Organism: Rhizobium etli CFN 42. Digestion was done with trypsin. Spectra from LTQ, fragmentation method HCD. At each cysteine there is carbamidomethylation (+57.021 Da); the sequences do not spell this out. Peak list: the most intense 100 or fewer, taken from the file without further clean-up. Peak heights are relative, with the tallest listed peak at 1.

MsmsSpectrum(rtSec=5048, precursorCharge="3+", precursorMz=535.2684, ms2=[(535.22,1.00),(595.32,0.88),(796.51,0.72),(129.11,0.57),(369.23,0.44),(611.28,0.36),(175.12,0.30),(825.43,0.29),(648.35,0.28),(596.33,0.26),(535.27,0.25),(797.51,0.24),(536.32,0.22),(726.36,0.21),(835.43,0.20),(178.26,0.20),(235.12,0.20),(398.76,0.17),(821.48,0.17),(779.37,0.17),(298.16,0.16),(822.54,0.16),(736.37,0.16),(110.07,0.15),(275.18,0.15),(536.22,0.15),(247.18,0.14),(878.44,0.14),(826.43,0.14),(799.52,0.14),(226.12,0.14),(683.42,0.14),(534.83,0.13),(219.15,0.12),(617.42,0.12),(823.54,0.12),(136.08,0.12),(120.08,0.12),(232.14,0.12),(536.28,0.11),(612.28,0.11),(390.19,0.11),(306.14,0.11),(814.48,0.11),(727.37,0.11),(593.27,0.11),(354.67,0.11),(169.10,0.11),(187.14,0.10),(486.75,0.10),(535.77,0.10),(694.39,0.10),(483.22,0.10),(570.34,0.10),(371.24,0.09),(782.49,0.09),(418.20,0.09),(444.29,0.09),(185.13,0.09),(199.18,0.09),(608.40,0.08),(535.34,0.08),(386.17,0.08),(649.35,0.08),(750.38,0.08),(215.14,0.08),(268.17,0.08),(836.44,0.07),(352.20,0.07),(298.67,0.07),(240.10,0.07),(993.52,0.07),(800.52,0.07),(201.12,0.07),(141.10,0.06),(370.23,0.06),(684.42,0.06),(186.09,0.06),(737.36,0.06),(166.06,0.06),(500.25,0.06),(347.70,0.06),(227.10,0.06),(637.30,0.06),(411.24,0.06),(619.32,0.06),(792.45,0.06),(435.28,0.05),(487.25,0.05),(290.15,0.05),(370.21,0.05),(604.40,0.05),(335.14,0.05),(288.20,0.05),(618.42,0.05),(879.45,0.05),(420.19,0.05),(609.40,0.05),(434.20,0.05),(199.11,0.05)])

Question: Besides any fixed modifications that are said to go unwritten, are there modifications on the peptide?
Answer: Negative.

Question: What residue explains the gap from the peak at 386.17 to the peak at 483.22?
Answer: A gap of 97.05 fits proline (P), residue mass 97.05.

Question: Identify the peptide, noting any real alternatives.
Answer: QQEPQPAVMPEPPR
Est. probability: 99%

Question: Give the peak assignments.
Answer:
| m/z | ion |
|---|---|
| 175.12 | y1 |
| 240.10 | b2-17 |
| 268.17 | int. PAV |
| 298.16 | y5^2 |
| 298.67 | y5^2 isotope |
| 352.20 | y3-17 |
| 369.23 | y3 |
| 370.23 | y3 isotope |
| 386.17 | b3 |
| 483.22 | b4 |
| 535.27 | p^3 |
| 593.27 | b5-18 |
| 595.32 | y5 |
| 596.33 | y5 isotope |
| 611.28 | b5 |
| 612.28 | b5 isotope |
| 726.36 | y6 |
| 727.37 | y6 isotope |
| 779.37 | b7 |
| 825.43 | y7 |
| 826.43 | y7 isotope |
| 878.44 | b8 |
| 879.45 | b8 isotope |
| 993.52 | y9 |